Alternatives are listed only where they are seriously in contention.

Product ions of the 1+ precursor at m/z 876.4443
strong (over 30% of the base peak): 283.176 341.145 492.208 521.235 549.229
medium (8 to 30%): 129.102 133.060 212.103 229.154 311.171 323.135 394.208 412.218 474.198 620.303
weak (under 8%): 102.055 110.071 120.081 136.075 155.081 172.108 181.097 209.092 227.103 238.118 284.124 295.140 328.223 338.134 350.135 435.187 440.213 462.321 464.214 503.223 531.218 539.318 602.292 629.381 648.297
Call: (pyro)-QPEPGGVPL - 99%
Modifications: cyclisation to pyroglutamate on the N-terminus
Molecular formula: C40H61N9O13
Monoisotopic mass: 875.4389 Da
Precursor mass error: -2.1 ppm
Matched intensity: 72%
Protein's organism: Homo sapiens
Identified fragments:
b6 549.229
a6 521.235
b5 492.208
internal EPGG 341.145
y2 229.154
internal PGGV 311.171
a7 620.303
internal PGG 212.103
b5-H2O 474.198
b7 648.297
b2 209.092
y6 539.318
b3 338.134
internal PE 227.103
a5 464.214
b6-H2O 531.218
internal EPG 284.124
b4 435.187
imm. E 102.055
internal PG 155.081
y3 328.223
a2 181.097

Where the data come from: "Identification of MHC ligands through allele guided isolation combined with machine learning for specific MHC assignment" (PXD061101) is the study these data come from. The sample was prepared from Homo sapiens. Experimental condition: strain: LP-1; material: cell line MHC class I immunopeptides; extract: sequential acetonitrile elution (mix). Digestion protocol: none (no protease). Recorded with HCD fragmentation (instrument: Q Exactive).